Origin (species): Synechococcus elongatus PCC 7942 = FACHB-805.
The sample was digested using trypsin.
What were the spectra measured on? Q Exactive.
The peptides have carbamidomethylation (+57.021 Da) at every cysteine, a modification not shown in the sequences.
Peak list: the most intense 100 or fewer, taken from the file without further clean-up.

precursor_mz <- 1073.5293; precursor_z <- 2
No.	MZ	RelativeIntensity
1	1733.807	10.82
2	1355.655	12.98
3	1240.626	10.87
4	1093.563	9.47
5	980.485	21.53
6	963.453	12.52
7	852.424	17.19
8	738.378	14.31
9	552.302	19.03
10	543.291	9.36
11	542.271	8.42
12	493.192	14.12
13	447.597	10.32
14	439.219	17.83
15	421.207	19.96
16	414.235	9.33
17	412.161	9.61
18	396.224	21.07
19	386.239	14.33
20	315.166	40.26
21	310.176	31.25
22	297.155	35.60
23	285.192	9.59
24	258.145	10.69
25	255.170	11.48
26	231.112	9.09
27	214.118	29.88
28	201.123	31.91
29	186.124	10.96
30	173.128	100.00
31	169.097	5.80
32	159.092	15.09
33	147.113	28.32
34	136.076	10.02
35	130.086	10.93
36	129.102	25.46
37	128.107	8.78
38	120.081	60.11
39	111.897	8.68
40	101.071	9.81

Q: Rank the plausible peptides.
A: TVGGVFTEDFIQNWIEYK
Probability correct: 99%

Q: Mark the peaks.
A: 173.128 is a2+, 120.081 is Imm-F, 315.166 is b4+, 297.155 is b4-H2O+, 201.123 is b2+, 310.176 is y2+, 214.118 is internal VGG, 147.113 is y1+, 129.102 is y1-H2O+, 980.485 is y7+, 396.224 is b5-H2O+, 421.207 is y3-H2O+, 552.302 is y4+, 439.219 is y3+, 852.424 is y6+, 159.092 is Imm-W, 386.239 is a5+, 738.378 is y5+, 493.192 is internal FTED, 1355.655 is y10+, 963.453 is y7-NH3+, 130.086 is y1-NH3+, 1240.626 is y9+, 258.145 is b3+, 136.076 is Imm-Y, 101.071 is Imm-Q, 1093.563 is y8+, 543.291 is b6-H2O+, 414.235 is b5+, 542.271 is internal IQNW